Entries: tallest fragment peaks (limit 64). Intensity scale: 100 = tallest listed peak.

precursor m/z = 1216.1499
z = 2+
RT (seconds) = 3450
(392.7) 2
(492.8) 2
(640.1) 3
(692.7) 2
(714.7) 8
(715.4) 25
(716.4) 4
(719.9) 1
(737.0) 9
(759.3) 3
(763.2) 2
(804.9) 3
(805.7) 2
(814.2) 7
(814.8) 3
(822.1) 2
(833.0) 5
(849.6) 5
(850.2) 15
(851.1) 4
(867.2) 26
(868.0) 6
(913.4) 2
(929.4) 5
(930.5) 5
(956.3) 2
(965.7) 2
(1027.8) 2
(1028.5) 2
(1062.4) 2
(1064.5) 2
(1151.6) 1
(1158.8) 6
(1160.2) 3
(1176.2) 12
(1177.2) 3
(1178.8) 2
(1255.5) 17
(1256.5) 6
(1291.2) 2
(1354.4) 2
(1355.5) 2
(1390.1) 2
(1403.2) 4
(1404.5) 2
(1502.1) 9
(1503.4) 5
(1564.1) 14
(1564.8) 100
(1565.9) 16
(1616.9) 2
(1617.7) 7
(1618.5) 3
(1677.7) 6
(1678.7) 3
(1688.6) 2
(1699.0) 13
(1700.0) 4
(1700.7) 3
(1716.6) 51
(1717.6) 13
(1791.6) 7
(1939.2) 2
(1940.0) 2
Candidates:
* FC(+57.02)NAFNIPLVNLVDVPGFLPGK (very high)
Elemental formula: C115H175N27O29S
Monoisotopic mass: 2430.2770 Da
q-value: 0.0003
Species: Akkermansia muciniphila
Residues the ladder does not order: F1-F5, P8-V10, N11-V13, P16-K22
Annotated peaks: 640.1 b5+; 715.4 y7+; 716.4 y7+ M+1; 737.0 b6-NH3+; 814.2 y8+; 850.2 b7-NH3+; 851.1 b7-NH3+ M+1; 867.2 b7+; 868.0 b7+ M+1; 929.4 y9+; 1176.2 b10+; 1177.2 b10+ M+1; 1255.5 y12+; 1256.5 y12+ M+1; 1564.8 y15+; 1565.9 y15+ M+1; 1617.7 b14+; 1618.5 b14+ M+1; 1677.7 y16+; 1678.7 y16+ M+1; 1688.6 a15+; 1716.6 b15+; 1717.6 b15+ M+1

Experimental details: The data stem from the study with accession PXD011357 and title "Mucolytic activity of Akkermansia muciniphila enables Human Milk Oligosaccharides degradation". The sample analysed here came from Akkermansia muciniphila ATCC BAA-835. The sample: strain: Muc T (ATCC BAA-835); material: cells; genotype: wild type; medium: basal medium with 0.5% purified mucin; time: 15 h. Digest: trypsin. Fragmentation by CID; spectra measured on LTQ Orbitrap. Fragment tolerance: 0.5 m/z.